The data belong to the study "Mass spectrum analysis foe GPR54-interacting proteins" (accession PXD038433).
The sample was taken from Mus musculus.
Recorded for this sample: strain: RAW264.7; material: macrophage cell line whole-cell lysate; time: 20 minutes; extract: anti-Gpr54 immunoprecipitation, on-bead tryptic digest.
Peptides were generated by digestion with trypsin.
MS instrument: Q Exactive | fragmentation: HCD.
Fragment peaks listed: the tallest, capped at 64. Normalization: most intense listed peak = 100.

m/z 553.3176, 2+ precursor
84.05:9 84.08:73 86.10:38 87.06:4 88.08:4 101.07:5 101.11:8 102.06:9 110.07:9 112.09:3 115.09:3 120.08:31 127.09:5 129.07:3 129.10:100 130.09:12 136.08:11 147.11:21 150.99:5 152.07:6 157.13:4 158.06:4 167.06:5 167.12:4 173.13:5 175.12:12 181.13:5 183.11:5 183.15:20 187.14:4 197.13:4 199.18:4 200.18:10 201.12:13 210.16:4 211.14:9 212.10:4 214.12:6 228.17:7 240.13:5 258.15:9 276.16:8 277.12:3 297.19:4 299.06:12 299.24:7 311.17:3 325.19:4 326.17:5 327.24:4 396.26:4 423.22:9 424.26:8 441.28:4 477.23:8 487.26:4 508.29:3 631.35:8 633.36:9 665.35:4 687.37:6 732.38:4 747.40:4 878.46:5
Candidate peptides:
* KVVLEM[Dioxidation]GGLK, probability 0.35
Fragment assignments:
  147.11 y1
  878.46 y8
  228.17 b2
  327.24 b3
  129.10 y1-H2O
  130.09 y1-NH3
  210.16 b2-H2O
  211.14 b2-NH3
  101.11 a1
  200.18 a2
  299.24 a3
  84.05 imm(E-H2O)
  84.08 imm(K-NH3)
  86.10 imm(L/I)
  102.06 imm(E)